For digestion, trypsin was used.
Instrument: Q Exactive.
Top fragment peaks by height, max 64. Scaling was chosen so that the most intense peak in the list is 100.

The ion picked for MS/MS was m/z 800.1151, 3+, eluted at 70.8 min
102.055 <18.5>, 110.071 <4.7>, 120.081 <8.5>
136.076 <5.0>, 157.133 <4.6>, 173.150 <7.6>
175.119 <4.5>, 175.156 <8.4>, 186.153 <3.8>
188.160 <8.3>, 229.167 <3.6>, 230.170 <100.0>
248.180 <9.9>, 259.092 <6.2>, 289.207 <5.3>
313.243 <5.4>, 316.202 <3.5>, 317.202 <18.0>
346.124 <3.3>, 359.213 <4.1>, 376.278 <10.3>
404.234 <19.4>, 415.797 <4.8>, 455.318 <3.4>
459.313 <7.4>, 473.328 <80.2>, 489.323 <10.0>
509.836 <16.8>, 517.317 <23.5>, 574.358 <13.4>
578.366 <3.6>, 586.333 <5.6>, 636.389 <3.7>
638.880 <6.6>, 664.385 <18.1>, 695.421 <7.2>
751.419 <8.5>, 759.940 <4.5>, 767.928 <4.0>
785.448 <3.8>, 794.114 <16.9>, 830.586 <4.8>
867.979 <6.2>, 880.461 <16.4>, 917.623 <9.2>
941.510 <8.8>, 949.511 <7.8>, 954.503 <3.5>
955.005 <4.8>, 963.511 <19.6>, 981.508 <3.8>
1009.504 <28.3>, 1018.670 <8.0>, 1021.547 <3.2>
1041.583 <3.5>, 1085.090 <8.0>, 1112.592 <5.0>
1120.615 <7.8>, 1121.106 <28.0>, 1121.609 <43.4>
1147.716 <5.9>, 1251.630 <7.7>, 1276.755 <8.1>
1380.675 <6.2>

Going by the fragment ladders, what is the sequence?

In neutral form, the 3+ precursor at m/z 800.1151 has a mass of 2397.323 Da.

y series from the C-terminal end, starting value H2O + H+ (19.018):
y1 376.278: +357.260 = K(+229.16)
y2 473.328: +97.050 = P
y3 830.586: +357.258 = K(+229.16)
y4 917.623: +87.037 = S
y5 1018.670: +101.047 = T
y6 1147.716: +129.046 = E
y7 1276.755: +129.039 = E
Delta (MH+ - last y): 1121.58 = a gap that this step does not resolve

The b series is read from the N-terminus and starts from a proton (1.007):
b1 317.202: +316.195 = S with the terminal +229.16
b2 404.234: +87.032 = S
b3 517.317: +113.083 = L/I
b4 664.385: +147.068 = F
b5 751.419: +87.034 = S
b6 880.461: +129.042 = E
b7 1009.504: +129.043 = E
b9 1251.630: +242.126 = possibly E + L/I (order not shown)
b10 1380.675: +129.045 = E

From b 1009.504, y 1276.755 and the neutral mass: 113.08 = L/I

Match = [TMT6plex]-SSIFSEEIEETSK[TMT6plex]PK[TMT6plex], mass (calc.) = 2397.325 Da. These steps cannot tell L from I.

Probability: 99%
Peaks accounted for: Imm-E 102.055; Imm-F 120.081; intact tag 230.170; int EE 259.092; a1 289.207; b1 317.202; int SEE 346.124; y1 376.278; b2 404.234; y3++ 415.797; y2-H2O 455.318; y4++ 459.313; y2 473.328; a3 489.323; y5++ 509.836; b3 517.317; y6++ 574.358; a4 636.389; y7++ 638.880; b4 664.385; y8++ 695.421; b5 751.419; y9++ 759.940; parent-H2O+++ 794.114; y3 830.586; y11++ 867.979; b6 880.461; y4 917.623; y12++ 941.510; b13-H2O++ 954.503; b13-H2O++ isotope 955.005; b13++ 963.511; a7 981.508; b7 1009.504; y5 1018.670; y6 1147.716; b9 1251.630; y7 1276.755; b10 1380.675